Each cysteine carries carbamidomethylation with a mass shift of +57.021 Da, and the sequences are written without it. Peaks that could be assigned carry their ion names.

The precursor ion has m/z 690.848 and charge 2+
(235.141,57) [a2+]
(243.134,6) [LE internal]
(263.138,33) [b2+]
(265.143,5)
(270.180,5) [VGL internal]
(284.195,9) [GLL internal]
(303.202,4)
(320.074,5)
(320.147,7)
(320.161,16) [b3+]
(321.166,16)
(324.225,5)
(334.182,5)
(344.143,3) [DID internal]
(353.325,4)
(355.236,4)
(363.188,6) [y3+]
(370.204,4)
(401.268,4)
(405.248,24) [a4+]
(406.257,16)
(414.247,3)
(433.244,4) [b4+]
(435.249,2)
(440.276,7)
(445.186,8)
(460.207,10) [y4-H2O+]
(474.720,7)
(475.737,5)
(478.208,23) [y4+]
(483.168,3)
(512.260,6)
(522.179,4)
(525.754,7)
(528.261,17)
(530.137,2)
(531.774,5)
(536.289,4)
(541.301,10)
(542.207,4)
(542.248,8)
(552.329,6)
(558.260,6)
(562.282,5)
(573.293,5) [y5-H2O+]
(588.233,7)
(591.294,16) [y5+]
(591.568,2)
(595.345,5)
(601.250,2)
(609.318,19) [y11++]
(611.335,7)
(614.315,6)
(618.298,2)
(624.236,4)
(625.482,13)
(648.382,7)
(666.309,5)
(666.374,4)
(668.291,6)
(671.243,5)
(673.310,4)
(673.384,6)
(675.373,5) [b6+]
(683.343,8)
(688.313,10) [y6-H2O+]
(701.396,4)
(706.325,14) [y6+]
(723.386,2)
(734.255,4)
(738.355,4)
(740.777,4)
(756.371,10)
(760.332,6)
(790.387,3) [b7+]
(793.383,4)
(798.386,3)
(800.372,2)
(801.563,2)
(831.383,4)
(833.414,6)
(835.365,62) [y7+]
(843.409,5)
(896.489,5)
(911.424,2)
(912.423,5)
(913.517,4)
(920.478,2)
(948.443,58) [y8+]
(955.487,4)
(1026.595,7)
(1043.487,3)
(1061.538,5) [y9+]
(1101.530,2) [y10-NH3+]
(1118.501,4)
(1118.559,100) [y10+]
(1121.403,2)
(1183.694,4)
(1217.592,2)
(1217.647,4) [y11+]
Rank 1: YVGLLEDIDSEK 0.99
Formula: C61H97N13O23
Matched intensity: 56%
Bonds covered: 9 of 11
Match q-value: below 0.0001
Protein match: Protein SCD6 (SCD6, P45978)
Protein positions: 19-30
Taxon: Saccharomyces cerevisiae
Measured neutral mass: 1379.681 Da
Residues whose order the peaks leave open: S10-K12

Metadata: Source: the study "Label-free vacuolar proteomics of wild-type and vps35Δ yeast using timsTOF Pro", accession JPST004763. The sample was sourced from Saccharomyces cerevisiae. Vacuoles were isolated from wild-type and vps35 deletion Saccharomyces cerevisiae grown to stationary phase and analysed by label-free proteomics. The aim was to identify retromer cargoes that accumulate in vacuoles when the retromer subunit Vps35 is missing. Sample conditions: strain: BY4741; material: isolated vacuoles; genotype: vps35 deletion; time: stationary phase. Digestion was done with trypsin. The instrument was timsTOF Pro.